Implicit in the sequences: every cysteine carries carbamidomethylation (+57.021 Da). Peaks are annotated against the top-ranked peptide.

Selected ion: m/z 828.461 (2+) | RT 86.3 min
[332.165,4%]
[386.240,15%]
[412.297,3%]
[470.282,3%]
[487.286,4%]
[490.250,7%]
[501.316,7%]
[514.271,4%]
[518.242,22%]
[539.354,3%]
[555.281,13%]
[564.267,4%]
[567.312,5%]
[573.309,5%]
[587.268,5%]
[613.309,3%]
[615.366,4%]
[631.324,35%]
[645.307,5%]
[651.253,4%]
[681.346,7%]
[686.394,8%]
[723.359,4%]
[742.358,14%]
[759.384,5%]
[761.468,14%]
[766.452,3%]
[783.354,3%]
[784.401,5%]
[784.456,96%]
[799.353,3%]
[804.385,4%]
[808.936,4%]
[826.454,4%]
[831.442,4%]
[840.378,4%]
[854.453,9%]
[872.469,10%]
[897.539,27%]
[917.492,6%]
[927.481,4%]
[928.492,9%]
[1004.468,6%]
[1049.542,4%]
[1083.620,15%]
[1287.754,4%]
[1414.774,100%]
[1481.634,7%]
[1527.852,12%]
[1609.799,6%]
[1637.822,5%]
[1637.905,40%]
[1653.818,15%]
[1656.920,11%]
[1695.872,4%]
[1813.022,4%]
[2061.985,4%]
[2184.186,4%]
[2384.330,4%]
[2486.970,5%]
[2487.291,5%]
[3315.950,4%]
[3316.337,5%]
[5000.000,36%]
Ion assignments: y4 386.24 | y5 487.29 | y8 784.46 | y9 897.54 | y10 1083.62 | y13 1414.77 | y14 1527.85 | b5 573.31 | b6 759.38 | b7 872.47 | y8-H2O 766.45 | b6-NH3 742.36 | b7-H2O 854.45 | int. PSFW 518.24 | int. PSLTPA 567.31 | int. PSFWI 631.32
ID: QLPSFWIPSLTPAAK 99%
Modifications: none
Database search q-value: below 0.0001

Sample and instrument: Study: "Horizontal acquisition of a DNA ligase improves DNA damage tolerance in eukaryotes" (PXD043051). Source species: Adineta vaga. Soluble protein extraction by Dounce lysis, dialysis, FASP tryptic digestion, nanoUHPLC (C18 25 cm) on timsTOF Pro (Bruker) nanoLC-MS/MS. The sample: material: whole animal soluble protein extract. The sample was digested using trypsin. The experiment used timsTOF Pro as its mass spectrometer.